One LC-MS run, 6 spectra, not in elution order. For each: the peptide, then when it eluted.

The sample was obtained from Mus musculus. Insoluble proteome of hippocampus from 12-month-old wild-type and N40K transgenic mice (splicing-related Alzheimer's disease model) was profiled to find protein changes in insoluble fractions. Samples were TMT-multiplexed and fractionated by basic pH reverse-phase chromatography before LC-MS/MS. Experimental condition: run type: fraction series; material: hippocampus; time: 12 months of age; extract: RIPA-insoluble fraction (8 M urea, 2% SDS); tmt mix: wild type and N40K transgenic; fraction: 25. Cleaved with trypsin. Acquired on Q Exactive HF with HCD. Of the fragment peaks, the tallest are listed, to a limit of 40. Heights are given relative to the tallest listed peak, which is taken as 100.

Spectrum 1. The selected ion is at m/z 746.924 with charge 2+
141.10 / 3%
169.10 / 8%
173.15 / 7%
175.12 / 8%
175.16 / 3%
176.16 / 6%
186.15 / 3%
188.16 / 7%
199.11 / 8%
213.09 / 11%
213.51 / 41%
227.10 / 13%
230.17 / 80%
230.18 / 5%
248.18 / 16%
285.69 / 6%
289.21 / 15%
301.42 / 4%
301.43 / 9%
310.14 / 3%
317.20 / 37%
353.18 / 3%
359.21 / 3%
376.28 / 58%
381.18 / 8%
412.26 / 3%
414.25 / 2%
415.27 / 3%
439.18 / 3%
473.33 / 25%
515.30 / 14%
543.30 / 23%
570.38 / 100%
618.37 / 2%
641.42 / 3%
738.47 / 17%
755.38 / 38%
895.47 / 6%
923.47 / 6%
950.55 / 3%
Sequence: [TMT6plex]-SPEPDPAPPK[TMT6plex] (99%)
Annotated peaks:
m/z 141.10: int. PA-28
m/z 169.10: int. PA
m/z 199.11: int. PE-28
m/z 213.09: int. PD
m/z 227.10: int. PE
m/z 230.17: whole tag
m/z 289.21: a1
m/z 310.14: int. PDP
m/z 317.20: b1
m/z 376.28: y1
m/z 381.18: int. PDPA
m/z 414.25: b2
m/z 439.18: int. PEPD
m/z 473.33: y2
m/z 515.30: a3
m/z 543.30: b3
m/z 570.38: y3
m/z 641.42: y4
m/z 738.47: y5
m/z 755.38: b5
m/z 895.47: a7
m/z 923.47: b7
m/z 950.55: y7
Recorded at 31.4 min

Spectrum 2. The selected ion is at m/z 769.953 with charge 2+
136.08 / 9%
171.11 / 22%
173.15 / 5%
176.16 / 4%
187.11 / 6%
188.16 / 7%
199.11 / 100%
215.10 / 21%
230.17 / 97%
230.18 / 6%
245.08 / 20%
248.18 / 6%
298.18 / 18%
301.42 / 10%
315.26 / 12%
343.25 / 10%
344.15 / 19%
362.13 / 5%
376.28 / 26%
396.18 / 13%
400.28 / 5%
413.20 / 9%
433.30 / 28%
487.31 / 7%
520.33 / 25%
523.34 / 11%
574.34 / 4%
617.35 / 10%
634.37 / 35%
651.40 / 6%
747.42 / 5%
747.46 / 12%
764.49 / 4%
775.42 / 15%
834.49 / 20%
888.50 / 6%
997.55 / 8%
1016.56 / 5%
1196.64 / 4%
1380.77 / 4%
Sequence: [TMT6plex]-LGSSSNLQFK[TMT6plex] (99%)
Annotated peaks:
m/z 230.17: whole tag
m/z 315.26: a1
m/z 343.25: b1
m/z 376.28: y1
m/z 400.28: b2
m/z 487.31: b3
m/z 523.34: y2
m/z 574.34: b4
m/z 634.37: y3-17
m/z 651.40: y3
m/z 747.42: a6
m/z 747.46: y4-17
m/z 764.49: y4
m/z 775.42: b6
m/z 888.50: b7
m/z 1016.56: b8
m/z 1196.64: y9
Recorded at 60.5 min

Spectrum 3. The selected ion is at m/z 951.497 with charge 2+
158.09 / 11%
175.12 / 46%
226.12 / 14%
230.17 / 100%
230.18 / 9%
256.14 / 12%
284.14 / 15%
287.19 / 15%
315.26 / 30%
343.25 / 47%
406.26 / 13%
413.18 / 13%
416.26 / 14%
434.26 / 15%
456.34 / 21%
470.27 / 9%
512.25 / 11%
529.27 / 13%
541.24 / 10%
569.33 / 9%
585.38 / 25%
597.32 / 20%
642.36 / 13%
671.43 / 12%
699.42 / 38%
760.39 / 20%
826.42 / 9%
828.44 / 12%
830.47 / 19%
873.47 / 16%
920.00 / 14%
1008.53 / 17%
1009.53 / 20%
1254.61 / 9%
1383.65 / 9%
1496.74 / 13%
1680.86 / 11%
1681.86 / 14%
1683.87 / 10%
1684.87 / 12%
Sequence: [TMT6plex]-LLENMPM[Oxidation]PWEQIR (95%)
Annotated peaks:
m/z 158.09: y1-17
m/z 175.12: y1
m/z 230.17: whole tag
m/z 315.26: a1
m/z 343.25: b1
m/z 413.18: int. PWE
m/z 416.26: y3
m/z 456.34: b2
m/z 541.24: int. PWEQ
m/z 585.38: b3
m/z 671.43: a4
m/z 699.42: b4
m/z 828.44: y6
m/z 830.47: b5
m/z 1008.53: y8-64
m/z 1009.53: y8-64 iso1
Recorded at 91.9 min

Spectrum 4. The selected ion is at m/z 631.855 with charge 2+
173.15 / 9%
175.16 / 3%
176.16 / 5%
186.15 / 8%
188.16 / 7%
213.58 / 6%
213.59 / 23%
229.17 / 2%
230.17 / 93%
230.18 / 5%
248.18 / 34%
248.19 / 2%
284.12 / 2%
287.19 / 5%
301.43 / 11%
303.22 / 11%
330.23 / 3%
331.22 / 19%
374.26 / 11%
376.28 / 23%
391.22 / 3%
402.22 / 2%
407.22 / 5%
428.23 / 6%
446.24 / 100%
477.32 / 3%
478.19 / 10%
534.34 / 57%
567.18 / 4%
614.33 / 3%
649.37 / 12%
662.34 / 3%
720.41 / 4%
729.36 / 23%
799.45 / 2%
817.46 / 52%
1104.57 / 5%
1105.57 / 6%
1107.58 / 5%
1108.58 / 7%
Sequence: [TMT6plex]-TDPADGTK[TMT6plex] (99%)
Annotated peaks:
m/z 230.17: whole tag
m/z 284.12: int. DPA
m/z 303.22: a1
m/z 331.22: b1
m/z 376.28: y1
m/z 428.23: b2-18
m/z 446.24: b2
m/z 477.32: y2
m/z 534.34: y3
m/z 614.33: b4
m/z 649.37: y4
m/z 720.41: y5
m/z 729.36: b5
m/z 799.45: y6-18
m/z 817.46: y6
Recorded at 20.9 min

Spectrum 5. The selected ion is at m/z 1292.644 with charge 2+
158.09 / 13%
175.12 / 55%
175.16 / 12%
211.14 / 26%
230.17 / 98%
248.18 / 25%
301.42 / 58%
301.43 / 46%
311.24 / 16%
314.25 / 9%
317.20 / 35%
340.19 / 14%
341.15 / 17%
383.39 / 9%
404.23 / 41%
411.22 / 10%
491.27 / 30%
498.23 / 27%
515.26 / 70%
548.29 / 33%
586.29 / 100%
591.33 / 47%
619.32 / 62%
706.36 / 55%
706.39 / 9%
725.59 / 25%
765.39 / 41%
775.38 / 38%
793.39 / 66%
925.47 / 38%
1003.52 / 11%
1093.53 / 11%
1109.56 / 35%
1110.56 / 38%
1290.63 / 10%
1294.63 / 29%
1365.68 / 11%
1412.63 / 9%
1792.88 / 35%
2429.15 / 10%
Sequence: [TMT6plex]-SSSGASSPLSAEGQPSPLEAPNER (99%)
Annotated peaks:
m/z 158.09: y1-17
m/z 175.12: y1
m/z 211.14: int. PL
m/z 230.17: whole tag
m/z 317.20: b1
m/z 340.19: int. PLE
m/z 341.15: int. PNE
m/z 404.23: b2
m/z 411.22: int. PLEA
m/z 491.27: b3
m/z 498.23: y4-17
m/z 515.26: y4
m/z 548.29: b4
m/z 586.29: y5
m/z 591.33: a5
m/z 619.32: b5
m/z 706.36: b6
m/z 765.39: a7
m/z 775.38: b7-18
m/z 793.39: b7
m/z 925.47: y8
m/z 1003.52: b9
m/z 1109.56: y10
m/z 1110.56: y10 iso1
m/z 1290.63: b12
m/z 1294.63: y12
Recorded at 50.9 min

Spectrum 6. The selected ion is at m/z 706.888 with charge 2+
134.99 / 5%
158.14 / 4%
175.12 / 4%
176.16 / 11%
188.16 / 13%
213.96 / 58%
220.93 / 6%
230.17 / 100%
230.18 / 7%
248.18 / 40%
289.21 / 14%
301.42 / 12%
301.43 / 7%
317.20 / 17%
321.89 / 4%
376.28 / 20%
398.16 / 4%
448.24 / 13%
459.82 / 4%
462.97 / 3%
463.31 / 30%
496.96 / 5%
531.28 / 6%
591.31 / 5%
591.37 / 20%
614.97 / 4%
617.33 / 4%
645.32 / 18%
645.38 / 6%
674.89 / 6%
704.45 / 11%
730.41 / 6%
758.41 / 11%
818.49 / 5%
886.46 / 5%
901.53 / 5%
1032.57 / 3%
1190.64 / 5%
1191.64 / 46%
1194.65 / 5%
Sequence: [TMT6plex]-SMM[Oxidation]NLQSK[TMT6plex] (98%)
Annotated peaks:
m/z 230.17: whole tag
m/z 289.21: a1
m/z 317.20: b1
m/z 376.28: y1
m/z 448.24: b2
m/z 463.31: y2
m/z 531.28: b3-64
m/z 591.37: y3
m/z 645.32: b4-64
m/z 674.89: precursor-64^2
m/z 704.45: y4
m/z 758.41: b5-64
m/z 818.49: y5
m/z 886.46: b6-64
m/z 901.53: y6-64
m/z 1032.57: y7-64
Recorded at 32.1 min